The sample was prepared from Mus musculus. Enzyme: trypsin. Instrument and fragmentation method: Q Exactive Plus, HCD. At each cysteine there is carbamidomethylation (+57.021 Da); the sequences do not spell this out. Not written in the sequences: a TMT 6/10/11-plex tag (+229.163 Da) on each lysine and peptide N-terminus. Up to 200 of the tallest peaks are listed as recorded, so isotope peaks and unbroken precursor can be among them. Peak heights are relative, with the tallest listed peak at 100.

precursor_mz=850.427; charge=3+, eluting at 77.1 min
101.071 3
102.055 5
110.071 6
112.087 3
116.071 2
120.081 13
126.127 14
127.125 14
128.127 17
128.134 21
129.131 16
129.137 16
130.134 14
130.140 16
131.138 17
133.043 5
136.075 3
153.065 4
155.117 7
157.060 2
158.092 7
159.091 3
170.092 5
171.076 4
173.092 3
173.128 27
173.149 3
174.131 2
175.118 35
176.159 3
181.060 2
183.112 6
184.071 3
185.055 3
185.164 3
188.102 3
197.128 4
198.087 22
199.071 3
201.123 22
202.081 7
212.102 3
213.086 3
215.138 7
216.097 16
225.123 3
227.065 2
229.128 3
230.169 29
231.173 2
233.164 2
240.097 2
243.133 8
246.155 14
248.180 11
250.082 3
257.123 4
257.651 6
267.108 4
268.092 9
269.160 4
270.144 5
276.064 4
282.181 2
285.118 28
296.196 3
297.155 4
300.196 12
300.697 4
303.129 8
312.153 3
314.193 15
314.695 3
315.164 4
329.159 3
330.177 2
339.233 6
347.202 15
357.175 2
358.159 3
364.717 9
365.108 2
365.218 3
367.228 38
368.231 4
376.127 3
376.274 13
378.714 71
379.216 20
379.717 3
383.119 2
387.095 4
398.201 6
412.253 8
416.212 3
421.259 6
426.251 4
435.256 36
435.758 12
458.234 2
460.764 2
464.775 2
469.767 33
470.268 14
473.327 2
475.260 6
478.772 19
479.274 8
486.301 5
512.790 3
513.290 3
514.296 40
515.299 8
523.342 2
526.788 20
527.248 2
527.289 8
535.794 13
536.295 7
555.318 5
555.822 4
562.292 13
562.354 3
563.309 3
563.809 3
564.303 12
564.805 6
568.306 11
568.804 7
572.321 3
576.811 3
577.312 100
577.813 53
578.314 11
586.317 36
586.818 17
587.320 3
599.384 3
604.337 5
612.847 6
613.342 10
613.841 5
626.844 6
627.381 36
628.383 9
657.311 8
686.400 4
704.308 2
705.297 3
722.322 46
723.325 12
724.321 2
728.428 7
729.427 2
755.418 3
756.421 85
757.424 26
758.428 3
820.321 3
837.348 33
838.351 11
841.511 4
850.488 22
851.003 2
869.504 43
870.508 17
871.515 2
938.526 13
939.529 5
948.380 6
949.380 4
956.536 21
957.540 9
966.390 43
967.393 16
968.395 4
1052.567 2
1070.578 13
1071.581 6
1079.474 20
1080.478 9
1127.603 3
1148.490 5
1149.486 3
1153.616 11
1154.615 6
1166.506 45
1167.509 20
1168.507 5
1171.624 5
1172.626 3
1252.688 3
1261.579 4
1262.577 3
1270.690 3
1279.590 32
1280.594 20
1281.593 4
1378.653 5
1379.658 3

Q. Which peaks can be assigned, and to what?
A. Imm-Q 101.071, Imm-E 102.055, Imm-H 110.071, Imm-R-NH3 112.087, Imm-F 120.081, tag reporter 126.127, tag reporter 127.125, tag reporter 128.127, tag reporter 128.134, tag reporter 129.131, tag reporter 129.137, tag reporter 130.134, tag reporter 130.140, tag reporter 131.138, Imm-C(cam) 133.043, y1-NH3 158.092, internal TA 173.092, internal LS-CO 173.128, internal LS-CO isotope 174.131, y1 175.118, internal LS-H2O 183.112, internal SN-H2O 184.071, internal NT-CO 188.102, internal NT-H2O 198.087, internal LS 201.123, internal SN 202.081, internal LE-CO 215.138, internal NT 216.097, internal LE-H2O 225.123, y2-NH3 229.128, tag ion 230.169, tag ion isotope 231.173, internal LE 243.133, y2 246.155, b2^2 257.651, internal DC 276.064, internal SNT-H2O 285.118, internal LSN-H2O 297.155, internal SNT 303.129, b3^2 314.193, b3^2 isotope 314.695, internal LSN 315.164, y3-NH3 330.177, a1 339.233, y3 347.202, internal LED 358.159, b1 367.228, b1 isotope 368.231, internal CSQ 376.127, b4^2 378.714, b4^2 isotope 379.216, b4^2 2nd isotope 379.717, internal LSNT 416.212, b5-H2O^2 426.251, b5^2 435.256, b5^2 isotope 435.758, y4-NH3 458.234, b6-H2O^2 469.767, b6-H2O^2 isotope 470.268, y4 475.260, b6^2 478.772, b6^2 isotope 479.274, a2 486.301, b2 514.296, b2 isotope 515.299, b7-H2O^2 526.788, b7-H2O^2 isotope 527.289, b7^2 535.794, b7^2 isotope 536.295, y5 562.292, b8-H2O^2 577.312, b8-H2O^2 isotope 577.813, b8-H2O^2 2nd isotope 578.314, b8^2 586.317, b8^2 isotope 586.818, b8^2 2nd isotope 587.320, a3 599.384, b9-H2O^2 626.844, b3 627.381, b3 isotope 628.383, y6-H2O 704.308, y6-NH3 705.297, y6 722.322, y6 isotope 723.325, a4 728.428, a4 isotope 729.427, b4 756.421, b4 isotope 757.424, b4 2nd isotope 758.428, y7-NH3 820.321, y7 837.348, y7 isotope 838.351, a5 841.511, b5 869.504, b5 isotope 870.508, b5 2nd isotope 871.515, b6-H2O 938.526, b6-H2O isotope 939.529, y8-H2O 948.380, y8-H2O isotope 949.380, b6 956.536, b6 isotope 957.540, y8 966.390, y8 isotope 967.393, y8 2nd isotope 968.395, b7-H2O 1052.567, b7 1070.578, b7 isotope 1071.581, y9 1079.474, y9 isotope 1080.478, y10-H2O 1148.490, y10-H2O isotope 1149.486, b8-H2O 1153.616, b8-H2O isotope 1154.615, y10 1166.506, y10 isotope 1167.509, y10 2nd isotope 1168.507, b8 1171.624, b8 isotope 1172.626, b9-H2O 1252.688, y11-H2O 1261.579, y11-H2O isotope 1262.577, b9 1270.690, y11 1279.590, y11 isotope 1280.594, y11 2nd isotope 1281.593, y12 1378.653, y12 isotope 1379.658

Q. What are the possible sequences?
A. HFLELSNTVLSLEDCSQTAR
P(correct): 0.99

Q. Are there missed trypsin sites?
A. Count: 0.

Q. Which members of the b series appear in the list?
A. b1, b2, b3, b4, b5, b6, b7, b8 and b9.